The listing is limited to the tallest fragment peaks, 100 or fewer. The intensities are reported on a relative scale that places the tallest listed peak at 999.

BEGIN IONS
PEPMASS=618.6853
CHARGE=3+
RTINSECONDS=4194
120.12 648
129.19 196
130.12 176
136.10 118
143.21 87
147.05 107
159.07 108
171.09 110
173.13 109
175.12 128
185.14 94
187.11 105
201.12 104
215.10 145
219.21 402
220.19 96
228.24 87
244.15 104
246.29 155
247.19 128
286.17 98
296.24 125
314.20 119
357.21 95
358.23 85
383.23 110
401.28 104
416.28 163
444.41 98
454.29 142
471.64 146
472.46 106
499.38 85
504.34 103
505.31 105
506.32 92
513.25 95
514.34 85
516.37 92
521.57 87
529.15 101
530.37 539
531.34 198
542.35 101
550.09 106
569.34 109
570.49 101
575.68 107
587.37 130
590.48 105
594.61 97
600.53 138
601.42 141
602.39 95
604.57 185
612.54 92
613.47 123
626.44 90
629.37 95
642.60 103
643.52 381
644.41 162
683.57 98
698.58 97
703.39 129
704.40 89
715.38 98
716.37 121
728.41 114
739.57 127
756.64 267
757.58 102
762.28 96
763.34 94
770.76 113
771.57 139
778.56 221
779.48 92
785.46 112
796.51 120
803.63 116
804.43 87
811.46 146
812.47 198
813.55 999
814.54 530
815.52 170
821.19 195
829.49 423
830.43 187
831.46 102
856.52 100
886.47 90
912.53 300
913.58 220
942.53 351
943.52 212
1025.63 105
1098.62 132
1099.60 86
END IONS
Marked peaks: y1 +R (175.12), y2 +A (246.29), y4 +GL (416.28), y5 +N (530.37), y6 +L (643.52), y7 +L (756.64), y8 +G (813.55), y9 +V (912.53), y10 +I (1025.63), b2 +[Acetyl]-AT (215.10), b3 +V (314.20), b4 +S (401.28), b6 +AD (587.37), b7 +K (715.38), b8 +N (829.49), b9 +I (942.53), b10^2 +V (521.57), b11 +G (1098.62), b11^2 (550.09), y2-H2O (228.24), y6-NH3 (626.44), b3-H2O (296.24), b4-H2O (383.23), b5-H2O (454.29), b6-H2O (569.34), b8-NH3 (812.47), y5 13C (531.34), y6 13C (644.41), y7 13C (757.58), y8 13C (814.54), b8 13C (830.43), y9 13C (913.58), b9 13C (943.52), b11 13C (1099.60)
Sequence: [Acetyl]-ATVSADKNIVGLLNGLAR [0.99]
PTMs: acetylation on the N-terminus; Error: -1.6 ppm; Explained intensity: 47%; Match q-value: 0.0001; Neutral mass: 1853.034 Da

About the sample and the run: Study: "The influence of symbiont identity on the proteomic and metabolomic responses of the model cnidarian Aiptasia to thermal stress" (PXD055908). In terms of species, the sample is from Exaiptasia diaphana. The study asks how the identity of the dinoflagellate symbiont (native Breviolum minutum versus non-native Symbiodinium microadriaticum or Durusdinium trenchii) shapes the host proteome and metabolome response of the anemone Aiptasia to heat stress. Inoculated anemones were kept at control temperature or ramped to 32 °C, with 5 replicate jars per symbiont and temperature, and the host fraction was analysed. Conditions of this sample: material: host tissue fraction (symbionts removed). Protease used: trypsin. The peptide ions were fragmented by HCD; the mass spectrometer was Orbitrap Fusion Lumos. Fragments were measured at unit resolution, so match them within 0.5 m/z.